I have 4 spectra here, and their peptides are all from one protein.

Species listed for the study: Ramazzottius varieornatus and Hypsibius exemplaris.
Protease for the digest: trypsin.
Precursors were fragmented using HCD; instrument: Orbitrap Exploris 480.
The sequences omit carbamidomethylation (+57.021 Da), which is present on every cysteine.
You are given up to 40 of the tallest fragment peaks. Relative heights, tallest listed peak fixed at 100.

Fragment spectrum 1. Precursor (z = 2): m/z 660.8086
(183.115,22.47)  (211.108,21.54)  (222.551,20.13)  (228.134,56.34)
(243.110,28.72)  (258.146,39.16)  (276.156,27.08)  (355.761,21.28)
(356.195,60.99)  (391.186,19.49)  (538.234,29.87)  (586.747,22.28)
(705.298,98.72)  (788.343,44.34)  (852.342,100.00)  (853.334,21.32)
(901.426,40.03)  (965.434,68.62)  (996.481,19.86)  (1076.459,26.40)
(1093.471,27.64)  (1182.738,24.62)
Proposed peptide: LNQLM[+15.9949]GEQDEK
ID confidence: 99%
Assigned peaks:
| m/z | ion |
|---|---|
| 211.108 | b2-17 |
| 228.134 | b2 |
| 243.110 | internal NQ |
| 258.146 | y2-18 |
| 276.156 | y2 |
| 356.195 | b3 |
| 391.186 | y3 |
| 538.234 | y9-18^2 |
| 705.298 | y6 |
| 788.343 | y7-64 |
| 852.342 | y7 |
| 901.426 | y8-64 |
| 965.434 | y8 |
| 1076.459 | y9-17 |
| 1093.471 | y9 |

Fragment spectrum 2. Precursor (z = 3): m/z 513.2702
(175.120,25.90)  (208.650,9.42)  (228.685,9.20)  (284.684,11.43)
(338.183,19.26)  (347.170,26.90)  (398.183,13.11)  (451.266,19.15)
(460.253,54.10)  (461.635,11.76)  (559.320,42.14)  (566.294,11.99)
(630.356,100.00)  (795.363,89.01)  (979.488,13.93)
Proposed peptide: HSLLDNDIAVIGDR
ID confidence: 99%
Assigned peaks:
| m/z | ion |
|---|---|
| 175.120 | y1 |
| 338.183 | b3 |
| 347.170 | y3 |
| 398.183 | b7^2 |
| 451.266 | b4 |
| 460.253 | y4 |
| 559.320 | y5 |
| 566.294 | b5 |
| 630.356 | y6 |
| 795.363 | b7 |
| 979.488 | b9 |

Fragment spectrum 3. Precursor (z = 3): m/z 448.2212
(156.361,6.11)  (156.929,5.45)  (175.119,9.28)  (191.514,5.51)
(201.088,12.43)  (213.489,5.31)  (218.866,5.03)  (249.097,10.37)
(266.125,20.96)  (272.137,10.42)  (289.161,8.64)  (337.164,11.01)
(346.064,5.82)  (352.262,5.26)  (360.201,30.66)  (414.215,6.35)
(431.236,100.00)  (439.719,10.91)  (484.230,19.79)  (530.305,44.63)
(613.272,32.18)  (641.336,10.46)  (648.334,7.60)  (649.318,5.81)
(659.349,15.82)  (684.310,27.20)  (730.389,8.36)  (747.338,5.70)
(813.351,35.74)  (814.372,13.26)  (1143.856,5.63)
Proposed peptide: HQAFEAEVAANR
ID confidence: 99%
Assigned peaks:
| m/z | ion |
|---|---|
| 175.119 | y1 |
| 201.088 | internal EA |
| 249.097 | b2-17 |
| 266.125 | b2 |
| 272.137 | y2-17 |
| 289.161 | y2 |
| 337.164 | b3 |
| 360.201 | y3 |
| 414.215 | y4-17 |
| 431.236 | y4 |
| 484.230 | b4 |
| 530.305 | y5 |
| 613.272 | b5 |
| 641.336 | y6-18 |
| 659.349 | y6 |
| 684.310 | b6 |
| 730.389 | y7 |
| 813.351 | b7 |

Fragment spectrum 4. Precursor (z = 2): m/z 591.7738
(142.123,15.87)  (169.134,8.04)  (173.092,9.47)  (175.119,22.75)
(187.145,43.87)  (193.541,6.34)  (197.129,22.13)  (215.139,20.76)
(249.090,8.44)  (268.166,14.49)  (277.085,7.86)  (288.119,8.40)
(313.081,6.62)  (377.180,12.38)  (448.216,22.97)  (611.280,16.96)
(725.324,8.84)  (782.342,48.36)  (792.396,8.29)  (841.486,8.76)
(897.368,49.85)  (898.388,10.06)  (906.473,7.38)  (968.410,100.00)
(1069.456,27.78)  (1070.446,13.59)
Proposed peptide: LTADGNYASDR
ID confidence: 99%
Assigned peaks:
| m/z | ion |
|---|---|
| 173.092 | internal TA |
| 175.119 | y1 |
| 187.145 | a2 |
| 197.129 | b2-18 |
| 215.139 | b2 |
| 268.166 | b3-18 |
| 288.119 | internal TAD |
| 377.180 | y3 |
| 448.216 | y4 |
| 611.280 | y5 |
| 725.324 | y6 |
| 782.342 | y7 |
| 897.368 | y8 |
| 968.410 | y9 |
| 1069.456 | y10 |

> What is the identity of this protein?
Spectrin beta chain (BV898_08135, A0A1W0WRL2, Hypsibius exemplaris).